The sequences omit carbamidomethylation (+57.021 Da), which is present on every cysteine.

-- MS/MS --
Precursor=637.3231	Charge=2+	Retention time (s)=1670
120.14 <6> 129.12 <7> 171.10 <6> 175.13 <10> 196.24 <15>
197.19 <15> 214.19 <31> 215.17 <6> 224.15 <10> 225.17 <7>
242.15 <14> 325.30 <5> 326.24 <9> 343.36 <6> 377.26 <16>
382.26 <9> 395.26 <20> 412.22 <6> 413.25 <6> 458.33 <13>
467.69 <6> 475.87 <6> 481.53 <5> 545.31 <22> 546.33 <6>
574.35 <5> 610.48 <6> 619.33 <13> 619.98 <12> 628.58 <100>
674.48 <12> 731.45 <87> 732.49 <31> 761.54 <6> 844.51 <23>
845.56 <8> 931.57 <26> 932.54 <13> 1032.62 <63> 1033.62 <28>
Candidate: QLTSLGESGPER
Confidence: confident, 99%
Other contenders: none
PTMs: none
Formula: C52H88N16O21
Precursor mass error: +0.5 ppm
Matched intensity: 74%
Bonds covered: 8 of 11
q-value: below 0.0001
Source protein: Uncharacterized protein (TGME49_259610, S8F7D4)
Residues: 191-202
Taxon: Toxoplasma gondii
Order taken from the database: Q1-L2, G9-E11
Peak annotations: [(175.13, "y1"), (214.19, "a2"), (224.15, "b2-H2O"), (242.15, "b2"), (325.30, "b3-H2O"), (326.24, "b3-NH3"), (343.36, "b3"), (412.22, "b4-H2O"), (458.33, "y4"), (545.31, "y5"), (546.33, "y5 iso1"), (628.58, "prec-H2O^2+"), (674.48, "y6"), (731.45, "y7"), (732.49, "y7 iso1"), (844.51, "y8"), (931.57, "y9"), (932.54, "y9 iso1"), (1032.62, "y10"), (1033.62, "y10 iso1")]

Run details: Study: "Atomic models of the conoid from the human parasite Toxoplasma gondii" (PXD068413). Sampled organism(s): Toxoplasma gondii. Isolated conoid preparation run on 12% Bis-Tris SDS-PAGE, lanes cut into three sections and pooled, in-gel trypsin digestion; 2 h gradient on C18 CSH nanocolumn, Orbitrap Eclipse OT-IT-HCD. Peptides were generated by digestion with trypsin. The instrument was Orbitrap Eclipse. Fragments were measured at unit resolution, so match them within 0.5 m/z.